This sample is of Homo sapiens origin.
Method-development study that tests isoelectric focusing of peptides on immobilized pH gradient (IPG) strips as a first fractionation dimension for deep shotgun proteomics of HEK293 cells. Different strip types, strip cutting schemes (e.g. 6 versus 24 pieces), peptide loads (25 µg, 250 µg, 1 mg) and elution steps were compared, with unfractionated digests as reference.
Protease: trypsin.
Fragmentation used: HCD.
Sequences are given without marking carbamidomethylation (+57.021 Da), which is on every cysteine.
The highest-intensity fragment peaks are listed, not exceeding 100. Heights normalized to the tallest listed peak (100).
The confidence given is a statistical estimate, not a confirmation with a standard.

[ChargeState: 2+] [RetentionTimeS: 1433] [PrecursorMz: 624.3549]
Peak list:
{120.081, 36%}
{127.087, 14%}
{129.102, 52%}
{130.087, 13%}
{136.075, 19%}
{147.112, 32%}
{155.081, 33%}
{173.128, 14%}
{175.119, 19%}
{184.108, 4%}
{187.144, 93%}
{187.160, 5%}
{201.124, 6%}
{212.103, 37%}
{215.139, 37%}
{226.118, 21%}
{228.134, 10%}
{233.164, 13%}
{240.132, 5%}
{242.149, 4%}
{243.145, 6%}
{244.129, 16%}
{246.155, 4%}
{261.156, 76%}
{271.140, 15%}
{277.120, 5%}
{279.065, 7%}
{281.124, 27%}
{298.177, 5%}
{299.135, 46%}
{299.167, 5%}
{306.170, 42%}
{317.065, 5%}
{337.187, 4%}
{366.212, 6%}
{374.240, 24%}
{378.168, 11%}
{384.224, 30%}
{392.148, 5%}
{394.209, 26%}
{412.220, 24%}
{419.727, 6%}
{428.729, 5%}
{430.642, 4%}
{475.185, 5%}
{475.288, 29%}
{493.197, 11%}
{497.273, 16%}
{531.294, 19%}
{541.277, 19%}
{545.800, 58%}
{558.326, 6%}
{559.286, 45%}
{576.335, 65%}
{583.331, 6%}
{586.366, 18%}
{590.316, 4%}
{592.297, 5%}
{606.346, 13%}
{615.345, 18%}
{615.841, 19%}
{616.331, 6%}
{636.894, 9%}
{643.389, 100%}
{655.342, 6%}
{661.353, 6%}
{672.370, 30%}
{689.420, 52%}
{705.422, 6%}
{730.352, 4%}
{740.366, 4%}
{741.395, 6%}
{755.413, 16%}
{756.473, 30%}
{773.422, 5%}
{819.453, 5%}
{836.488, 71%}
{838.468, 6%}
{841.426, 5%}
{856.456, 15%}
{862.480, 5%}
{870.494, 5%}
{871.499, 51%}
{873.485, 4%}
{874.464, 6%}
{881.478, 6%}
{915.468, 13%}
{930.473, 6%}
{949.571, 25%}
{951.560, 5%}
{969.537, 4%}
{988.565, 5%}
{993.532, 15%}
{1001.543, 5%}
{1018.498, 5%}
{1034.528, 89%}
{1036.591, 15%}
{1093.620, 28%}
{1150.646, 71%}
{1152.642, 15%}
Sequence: PGGSLFITTINK (confidence 99%)
Modifications: none; Formula: C57H94N14O17; Explained intensity: 61%; Cleavages seen: 11 of 11; From protein: Ubiquinone biosynthesis O-methyltransferase, mitochondrial (COQ3, Q9NZJ6); Position in protein: 244-255; Taxon: Homo sapiens; Neutral mass: 1246.695 Da; Residues the ladder does not order: none
Peaks accounted for: 187.144 (int. IT-CO) | 261.156 (y2) | 1150.646 (y11) | 836.488 (y7) | 576.335 (y5) | 689.420 (y6) | 129.102 (y1-H2O) | 299.135 (b4) | 559.286 (b6) | 212.103 (b3) | 215.139 (int. IT) | 120.081 (immonium F) | 155.081 (b2) | 147.112 (y1) | 384.224 (a5) | 672.370 (b7) | 475.288 (y4) | 1093.620 (y10) | 281.124 (b4-H2O) | 394.209 (b5-H2O) | 949.571 (y8) | 412.220 (b5) | 374.240 (y3) | 531.294 (a6) | 541.277 (b6-H2O) | 615.841 (precursor-NH3++) | 615.345 (precursor-H2O++) | 244.129 (y2-NH3) | 755.413 (b8-H2O) | 271.140 (a4) | 856.456 (b9-H2O) | 127.087 (a2) | 173.128 (int. SL-CO) | 130.087 (y1-NH3) | 228.134 (int. IN) | 243.145 (y2-H2O) | 201.124 (int. SL) | 558.326 (y5-H2O) | 874.464 (b9) | 773.422 (b8) | 819.453 (y7-NH3) | 969.537 (b10-H2O) | 184.108 (a3)